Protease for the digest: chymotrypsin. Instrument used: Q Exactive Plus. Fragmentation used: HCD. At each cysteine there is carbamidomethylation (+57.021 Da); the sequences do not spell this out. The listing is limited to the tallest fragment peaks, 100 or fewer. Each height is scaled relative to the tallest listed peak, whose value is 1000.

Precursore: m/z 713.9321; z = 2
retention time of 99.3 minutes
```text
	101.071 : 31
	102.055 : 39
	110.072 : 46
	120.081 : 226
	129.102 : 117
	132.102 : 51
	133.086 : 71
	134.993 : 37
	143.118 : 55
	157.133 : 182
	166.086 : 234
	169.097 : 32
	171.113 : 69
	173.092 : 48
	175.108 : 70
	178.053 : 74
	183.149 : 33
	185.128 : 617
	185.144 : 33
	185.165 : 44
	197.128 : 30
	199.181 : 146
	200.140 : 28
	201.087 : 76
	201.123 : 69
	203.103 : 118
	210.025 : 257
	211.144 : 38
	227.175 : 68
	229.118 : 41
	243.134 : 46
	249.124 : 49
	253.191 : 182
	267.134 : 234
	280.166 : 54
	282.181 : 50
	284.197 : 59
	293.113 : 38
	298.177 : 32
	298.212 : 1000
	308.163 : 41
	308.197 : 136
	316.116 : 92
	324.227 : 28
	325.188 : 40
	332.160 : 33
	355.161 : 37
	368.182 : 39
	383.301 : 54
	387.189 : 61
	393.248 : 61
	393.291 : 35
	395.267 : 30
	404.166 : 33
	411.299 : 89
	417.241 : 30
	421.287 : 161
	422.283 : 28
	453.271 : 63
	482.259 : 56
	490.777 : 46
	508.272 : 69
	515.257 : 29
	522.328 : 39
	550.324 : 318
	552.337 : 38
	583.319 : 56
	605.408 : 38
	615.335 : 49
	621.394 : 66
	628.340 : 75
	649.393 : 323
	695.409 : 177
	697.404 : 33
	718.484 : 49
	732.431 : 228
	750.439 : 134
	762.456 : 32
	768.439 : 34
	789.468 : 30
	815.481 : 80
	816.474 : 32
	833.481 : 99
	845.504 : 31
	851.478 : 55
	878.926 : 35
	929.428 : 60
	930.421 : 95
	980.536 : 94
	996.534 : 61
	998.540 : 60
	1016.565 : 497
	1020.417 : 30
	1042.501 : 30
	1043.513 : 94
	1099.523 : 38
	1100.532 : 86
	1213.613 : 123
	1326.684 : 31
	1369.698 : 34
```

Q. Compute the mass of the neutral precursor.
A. 1425.850 Da = 2 × (m/z − 1.00728).

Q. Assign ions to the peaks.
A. 166.086 -> y1, 267.134 -> y2, 368.182 -> y3, 1016.565 -> y9, 185.128 -> b2, 298.212 -> b3, 411.299 -> b4, 605.408 -> b6, 718.484 -> b7, 249.124 -> y2-H2O, 157.133 -> a2, 383.301 -> a4, 308.197 -> int. IPP, 324.227 -> int. IIP, 453.271 -> int. PLLE, 550.324 -> int. PPLLE, 552.337 -> int. PLLEV, 649.393 -> int. PPLLEV, 102.055 -> immonium E, 120.081 -> immonium F

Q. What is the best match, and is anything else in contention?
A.
  ALIIPPLLEVTTF | 0.99

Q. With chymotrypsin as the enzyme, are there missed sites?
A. The chain stayed uncut after L2, L7 and L8, which makes 3.

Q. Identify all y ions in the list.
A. y1, y2, y3 and y9.

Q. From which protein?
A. Proton-coupled amino acid transporter 1 (SLC36A1, Q7Z2H8), residues 412 to 424; number of other genes with the same peptide: 1.

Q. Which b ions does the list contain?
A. b2, b3, b4, b6 and b7.